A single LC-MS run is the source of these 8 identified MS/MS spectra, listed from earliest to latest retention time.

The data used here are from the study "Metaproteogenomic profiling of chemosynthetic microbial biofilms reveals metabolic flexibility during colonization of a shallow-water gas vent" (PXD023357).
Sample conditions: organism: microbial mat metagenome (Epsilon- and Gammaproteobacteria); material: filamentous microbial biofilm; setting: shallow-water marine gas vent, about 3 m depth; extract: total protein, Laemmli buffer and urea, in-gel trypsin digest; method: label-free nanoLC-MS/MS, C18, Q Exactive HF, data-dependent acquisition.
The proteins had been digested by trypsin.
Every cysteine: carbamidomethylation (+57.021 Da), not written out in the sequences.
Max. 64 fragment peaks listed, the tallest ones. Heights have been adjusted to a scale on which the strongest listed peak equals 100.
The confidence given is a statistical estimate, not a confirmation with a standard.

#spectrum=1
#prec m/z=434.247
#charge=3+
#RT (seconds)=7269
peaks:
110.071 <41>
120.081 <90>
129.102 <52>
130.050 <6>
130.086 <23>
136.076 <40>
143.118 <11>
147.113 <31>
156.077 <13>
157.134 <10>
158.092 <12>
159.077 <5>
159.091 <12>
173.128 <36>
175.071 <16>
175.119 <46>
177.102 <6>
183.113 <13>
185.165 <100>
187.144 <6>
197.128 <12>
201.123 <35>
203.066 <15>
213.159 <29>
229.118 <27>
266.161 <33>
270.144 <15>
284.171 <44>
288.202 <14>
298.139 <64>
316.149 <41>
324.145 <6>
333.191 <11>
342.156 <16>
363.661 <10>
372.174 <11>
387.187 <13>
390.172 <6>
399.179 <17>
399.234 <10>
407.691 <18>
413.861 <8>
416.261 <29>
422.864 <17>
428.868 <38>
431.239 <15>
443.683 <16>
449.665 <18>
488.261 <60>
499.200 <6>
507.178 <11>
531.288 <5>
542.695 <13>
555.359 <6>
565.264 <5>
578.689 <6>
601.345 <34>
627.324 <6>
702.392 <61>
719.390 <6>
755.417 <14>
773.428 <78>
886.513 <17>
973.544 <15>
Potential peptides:
* VLDSLATLGFHK - 0.99
Chemical formula: C60H97N15O17
Fragment assignments: 110.071: H immonium | 120.081: F immonium | 129.102: y_1-H2O | 130.086: y_1-NH3 | 147.113: y_1 | 173.128: internal SL-CO | 175.071: internal DS-CO | 183.113: internal SL-H2O | 185.165: a_2 | 201.123: internal SL | 203.066: internal DS | 213.159: b_2 | 229.118: internal LD | 266.161: y_2-H2O | 284.171: y_2 | 298.139: internal LDS-H2O | 316.149: internal LDS | 342.156: internal GFH | 387.187: internal DSLA | 431.239: y_3 | 488.261: y_4 | 601.345: y_5 | 702.392: y_6 | 755.417: y_7-H2O | 773.428: y_7 | 886.513: y_8 | 973.544: y_9

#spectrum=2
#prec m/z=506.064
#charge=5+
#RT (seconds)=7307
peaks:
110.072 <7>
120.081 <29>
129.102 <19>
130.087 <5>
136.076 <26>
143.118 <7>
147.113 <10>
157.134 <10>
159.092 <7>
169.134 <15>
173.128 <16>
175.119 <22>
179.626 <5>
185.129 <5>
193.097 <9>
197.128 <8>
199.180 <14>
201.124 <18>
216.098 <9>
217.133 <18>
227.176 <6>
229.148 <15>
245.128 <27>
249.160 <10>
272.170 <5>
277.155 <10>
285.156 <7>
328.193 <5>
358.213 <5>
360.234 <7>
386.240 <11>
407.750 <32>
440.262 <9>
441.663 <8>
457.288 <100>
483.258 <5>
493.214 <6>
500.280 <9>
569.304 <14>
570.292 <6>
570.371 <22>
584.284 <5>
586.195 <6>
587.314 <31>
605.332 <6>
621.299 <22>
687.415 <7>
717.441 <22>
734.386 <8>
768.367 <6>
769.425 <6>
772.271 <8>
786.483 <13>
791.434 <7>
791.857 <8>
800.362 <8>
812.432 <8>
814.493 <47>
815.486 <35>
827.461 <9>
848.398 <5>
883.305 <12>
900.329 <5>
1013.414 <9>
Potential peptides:
* KSGINSLQWHM[Oxidation]GEDIPFIPGKR - 0.90
Chemical formula: C113H176N32O32S
Fragment assignments: 110.072: H immonium | 120.081: F immonium | 159.092: W immonium | 173.128: internal SL-CO | 175.119: y_1 | 201.124: internal SL | 217.133: internal PF-CO | 229.148: y_4²⁺ | 245.128: internal PF | 272.170: y_7³⁺ | 285.156: b_6-H2O²⁺ | 358.213: internal IPF | 360.234: y_3 | 386.240: b_4 | 407.750: y_7²⁺ | 440.262: y_4-NH3 | 457.288: y_4 | 483.258: b_5-NH3 | 500.280: b_5 | 569.304: b_6-H2O | 570.292: b_6-NH3 | 570.371: y_5 | 587.314: b_6 | 717.441: y_6 | 791.857: b_14-NH3²⁺ | 800.362: b_14²⁺ | 814.493: y_7 | 848.398: b_15-NH3²⁺

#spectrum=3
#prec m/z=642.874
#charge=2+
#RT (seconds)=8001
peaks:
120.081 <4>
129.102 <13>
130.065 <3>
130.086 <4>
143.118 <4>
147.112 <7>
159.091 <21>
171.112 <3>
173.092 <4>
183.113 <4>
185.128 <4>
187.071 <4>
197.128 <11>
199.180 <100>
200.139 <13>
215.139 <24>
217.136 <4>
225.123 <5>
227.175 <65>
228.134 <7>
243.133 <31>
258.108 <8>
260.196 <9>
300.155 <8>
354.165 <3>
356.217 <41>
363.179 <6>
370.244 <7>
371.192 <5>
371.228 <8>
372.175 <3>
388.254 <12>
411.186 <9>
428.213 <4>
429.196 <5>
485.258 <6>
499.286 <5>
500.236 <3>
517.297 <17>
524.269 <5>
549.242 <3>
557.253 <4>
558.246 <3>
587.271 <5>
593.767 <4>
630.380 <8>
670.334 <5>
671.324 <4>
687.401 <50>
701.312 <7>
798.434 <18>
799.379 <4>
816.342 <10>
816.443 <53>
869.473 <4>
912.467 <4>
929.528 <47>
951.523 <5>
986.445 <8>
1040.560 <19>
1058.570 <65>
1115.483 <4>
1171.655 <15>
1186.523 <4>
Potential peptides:
* ILEIEGLEQLK - 0.99
Chemical formula: C58H101N13O19
Fragment assignments: 129.102: y_1-H2O | 130.086: y_1-NH3 | 143.118: internal GL-CO | 147.112: y_1 | 171.112: internal GL | 187.071: internal EG | 199.180: a_2 | 215.139: internal LE-CO | 225.123: internal LE-H2O | 227.175: b_2 | 243.133: internal LE | 258.108: internal EQ | 260.196: y_2 | 300.155: internal IEG | 354.165: internal EIE-H2O | 356.217: b_3 | 370.244: y_3-H2O | 371.192: internal LEQ | 371.228: y_3-NH3 | 372.175: internal EIE | 388.254: y_3 | 428.213: internal GLEQ | 429.196: internal EIEG | 485.258: internal LEIE | 499.286: y_4-H2O | 517.297: y_4 | 630.380: y_5 | 687.401: y_6 | 798.434: y_7-H2O | 816.443: y_7 | 929.528: y_8 | 1040.560: y_9-H2O | 1058.570: y_9 | 1171.655: y_10

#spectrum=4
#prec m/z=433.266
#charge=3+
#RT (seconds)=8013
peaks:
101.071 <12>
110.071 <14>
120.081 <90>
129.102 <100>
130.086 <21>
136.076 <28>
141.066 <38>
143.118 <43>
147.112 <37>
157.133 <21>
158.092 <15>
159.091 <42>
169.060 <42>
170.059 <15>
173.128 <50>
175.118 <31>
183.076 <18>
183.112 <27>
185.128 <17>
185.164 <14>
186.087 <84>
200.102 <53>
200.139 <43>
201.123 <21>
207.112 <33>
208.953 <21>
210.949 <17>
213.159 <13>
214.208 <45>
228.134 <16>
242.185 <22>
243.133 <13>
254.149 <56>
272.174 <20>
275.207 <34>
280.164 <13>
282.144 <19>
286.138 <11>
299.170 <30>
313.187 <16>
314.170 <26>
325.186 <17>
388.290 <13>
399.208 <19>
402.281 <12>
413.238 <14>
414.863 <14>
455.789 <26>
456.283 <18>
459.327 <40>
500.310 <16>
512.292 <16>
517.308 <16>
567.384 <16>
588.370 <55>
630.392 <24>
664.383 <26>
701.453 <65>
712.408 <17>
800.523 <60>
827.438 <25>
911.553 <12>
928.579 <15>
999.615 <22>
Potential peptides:
* ANIAQVIEALKK - 0.99
Chemical formula: C58H104N16O17
Fragment assignments: 101.071: Q immonium | 129.102: y_1-H2O | 130.086: y_1-NH3 | 147.112: y_1 | 158.092: a_2 | 169.060: b_2-NH3 | 186.087: b_2 | 275.207: y_2 | 282.144: b_3-NH3 | 299.170: b_3 | 313.187: internal IAQ | 314.170: internal IEA | 388.290: y_3 | 413.238: internal VIEA | 455.789: y_8-H2O²⁺ | 456.283: y_8-NH3²⁺ | 459.327: y_4 | 500.310: y_9²⁺ | 588.370: y_5 | 701.453: y_6 | 800.523: y_7 | 911.553: y_8-NH3 | 928.579: y_8 | 999.615: y_9

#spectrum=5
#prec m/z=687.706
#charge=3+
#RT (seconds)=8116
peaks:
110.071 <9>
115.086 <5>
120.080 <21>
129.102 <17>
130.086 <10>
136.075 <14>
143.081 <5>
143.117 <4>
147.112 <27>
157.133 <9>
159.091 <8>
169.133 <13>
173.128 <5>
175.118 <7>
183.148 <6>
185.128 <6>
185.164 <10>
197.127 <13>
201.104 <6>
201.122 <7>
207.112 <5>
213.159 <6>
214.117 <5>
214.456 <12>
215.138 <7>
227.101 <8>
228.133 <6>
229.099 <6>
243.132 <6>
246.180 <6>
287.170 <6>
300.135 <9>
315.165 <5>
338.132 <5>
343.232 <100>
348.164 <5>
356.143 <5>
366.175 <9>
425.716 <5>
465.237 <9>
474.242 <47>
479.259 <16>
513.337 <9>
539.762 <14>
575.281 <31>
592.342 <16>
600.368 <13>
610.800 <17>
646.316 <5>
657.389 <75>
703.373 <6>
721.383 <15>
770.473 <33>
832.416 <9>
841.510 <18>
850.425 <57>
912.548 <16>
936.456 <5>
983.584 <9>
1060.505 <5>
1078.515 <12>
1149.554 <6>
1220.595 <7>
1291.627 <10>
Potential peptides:
* EVHLIEEPMAAAIGSGIPVK - 0.99
Chemical formula: C92H153N23O28S
Fragment assignments: 110.071: H immonium | 115.086: internal AA-CO | 129.102: y_1-H2O | 130.086: y_1-NH3 | 143.081: internal AA | 147.112: y_1 | 157.133: internal AI-CO | 169.133: internal PV-CO | 185.128: internal AI | 197.127: internal PV | 201.104: internal PM-CO | 201.122: a_2 | 214.117: internal AAA | 215.138: internal IE-CO | 227.101: internal EP | 229.099: internal PM | 243.132: internal IE | 246.180: y_2 | 300.135: internal PMA | 315.165: internal IGSG | 338.132: internal EEP-H2O | 343.232: y_3 | 348.164: b_3-H2O | 356.143: internal EEP | 366.175: b_3 | 425.716: b_7²⁺ | 465.237: b_8-H2O²⁺ | 474.242: b_8²⁺ | 479.259: b_4 | 513.337: y_5 | 539.762: b_9²⁺ | 575.281: b_10²⁺ | 592.342: b_5 | 600.368: y_6 | 610.800: b_11²⁺ | 646.316: b_12²⁺ | 657.389: y_7 | 703.373: b_6-H2O | 721.383: b_6 | 770.473: y_8 | 832.416: b_7-H2O | 841.510: y_9 | 850.425: b_7 | 912.548: y_10 | 983.584: y_11 | 1060.505: b_9-H2O | 1078.515: b_9 | 1149.554: b_10 | 1220.595: b_11 | 1291.627: b_12

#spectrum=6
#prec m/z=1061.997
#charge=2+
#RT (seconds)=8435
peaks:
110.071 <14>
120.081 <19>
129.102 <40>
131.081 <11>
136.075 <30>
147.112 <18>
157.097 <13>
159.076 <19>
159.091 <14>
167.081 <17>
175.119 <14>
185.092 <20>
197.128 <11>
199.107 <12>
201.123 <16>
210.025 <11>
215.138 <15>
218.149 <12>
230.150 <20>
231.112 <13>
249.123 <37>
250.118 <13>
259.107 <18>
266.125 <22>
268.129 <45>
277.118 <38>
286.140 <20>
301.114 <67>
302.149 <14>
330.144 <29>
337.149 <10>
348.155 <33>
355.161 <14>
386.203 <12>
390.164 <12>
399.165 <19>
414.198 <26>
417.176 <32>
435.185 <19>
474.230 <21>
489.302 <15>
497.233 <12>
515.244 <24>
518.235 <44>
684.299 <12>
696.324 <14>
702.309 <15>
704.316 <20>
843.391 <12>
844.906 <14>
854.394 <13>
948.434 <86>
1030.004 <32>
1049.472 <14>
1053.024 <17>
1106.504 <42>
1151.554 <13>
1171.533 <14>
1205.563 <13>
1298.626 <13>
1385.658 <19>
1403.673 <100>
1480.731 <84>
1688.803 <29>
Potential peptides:
* EFASPSTPTVGTPFWHQFS - 0.99
Chemical formula: C100H135N23O29
Fragment assignments: 110.071: H immonium | 120.081: F immonium | 129.102: internal VG-CO | 131.081: internal AS-CO | 157.097: internal VG | 159.076: internal AS | 159.091: W immonium | 167.081: internal SP-H2O | 185.092: internal SP | 199.107: internal TP | 201.123: internal TV | 249.123: a_2 | 259.107: b_2-H2O | 266.125: internal HQ | 268.129: internal PST-H2O | 277.118: b_2 | 286.140: internal PST | 330.144: b_3-H2O | 348.155: b_3 | 417.176: b_4-H2O | 435.185: b_4 | 518.235: y_4 | 696.324: internal PFWHQ | 702.309: b_7-H2O | 704.316: y_5 | 843.391: internal PFWHQF | 844.906: y_15²⁺ | 948.434: y_7 | 1049.472: y_8 | 1106.504: y_9 | 1205.563: y_10 | 1385.658: y_12-H2O | 1403.673: y_12 | 1688.803: y_15

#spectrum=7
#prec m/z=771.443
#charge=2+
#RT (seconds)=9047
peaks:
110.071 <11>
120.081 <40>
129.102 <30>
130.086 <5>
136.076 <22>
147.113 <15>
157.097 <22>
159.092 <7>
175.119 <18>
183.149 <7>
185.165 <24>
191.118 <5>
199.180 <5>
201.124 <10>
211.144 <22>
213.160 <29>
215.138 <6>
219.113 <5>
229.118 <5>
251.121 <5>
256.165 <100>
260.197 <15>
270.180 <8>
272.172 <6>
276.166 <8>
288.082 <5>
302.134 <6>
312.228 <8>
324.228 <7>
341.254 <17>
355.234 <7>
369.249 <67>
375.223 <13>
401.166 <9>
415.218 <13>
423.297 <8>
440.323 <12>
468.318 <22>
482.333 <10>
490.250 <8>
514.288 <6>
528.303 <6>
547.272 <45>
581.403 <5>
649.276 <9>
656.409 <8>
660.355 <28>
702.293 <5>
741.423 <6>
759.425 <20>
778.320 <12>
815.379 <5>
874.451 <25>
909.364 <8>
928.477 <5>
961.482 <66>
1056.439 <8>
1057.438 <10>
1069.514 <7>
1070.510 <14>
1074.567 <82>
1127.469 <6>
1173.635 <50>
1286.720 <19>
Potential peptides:
* GVVLVLSDVIGDDLK - 0.99
Chemical formula: C69H120N16O23
Fragment assignments: 129.102: a_2 | 130.086: y_1-NH3 | 147.113: y_1 | 157.097: b_2 | 185.165: internal VL-CO | 201.124: internal LS | 213.160: internal VL | 229.118: internal DL | 256.165: b_3 | 260.197: y_2 | 270.180: internal VIG | 288.082: internal GDD | 302.134: internal SDV | 312.228: internal VVL | 341.254: a_4 | 369.249: b_4 | 375.223: y_3 | 401.166: internal IGDD | 415.218: internal VLSD | 440.323: a_5 | 468.318: b_5 | 490.250: y_4 | 547.272: y_5 | 581.403: b_6 | 660.355: y_6 | 759.425: y_7 | 874.451: y_8 | 961.482: y_9 | 1074.567: y_10 | 1173.635: y_11 | 1286.720: y_12

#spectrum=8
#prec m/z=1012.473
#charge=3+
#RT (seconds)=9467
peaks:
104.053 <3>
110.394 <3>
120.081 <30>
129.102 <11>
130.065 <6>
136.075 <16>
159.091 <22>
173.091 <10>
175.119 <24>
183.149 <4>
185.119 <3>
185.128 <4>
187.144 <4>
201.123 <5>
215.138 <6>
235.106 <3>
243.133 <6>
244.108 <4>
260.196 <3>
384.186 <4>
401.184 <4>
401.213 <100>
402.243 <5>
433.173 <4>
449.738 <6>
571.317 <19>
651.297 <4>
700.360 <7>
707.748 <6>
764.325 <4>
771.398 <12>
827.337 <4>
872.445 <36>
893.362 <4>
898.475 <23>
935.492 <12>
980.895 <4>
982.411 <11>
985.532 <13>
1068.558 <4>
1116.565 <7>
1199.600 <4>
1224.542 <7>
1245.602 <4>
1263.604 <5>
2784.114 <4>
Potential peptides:
* TAYDVTMEALEIGGFSSM[Oxidation]MITAEGIPER - 0.90
Chemical formula: C130H207N31O46S3
Fragment assignments: 104.053: M immonium | 120.081: F immonium | 136.075: Y immonium | 173.091: b_2 | 175.119: y_1 | 185.128: internal AL | 187.144: internal IT-CO | 201.123: internal VT | 215.138: internal IT | 235.106: internal AY | 243.133: internal LE | 384.186: y_3-NH3 | 401.213: y_3 | 433.173: b_4-H2O | 571.317: y_5 | 651.297: b_6 | 700.360: y_6 | 764.325: b_7-H2O | 771.398: y_7 | 872.445: y_8 | 893.362: b_8-H2O | 982.411: b_9 | 985.532: y_9 | 1116.565: y_10 | 1199.600: y_11-CH4SO | 1224.542: b_11 | 1245.602: y_11-H2O | 1263.604: y_11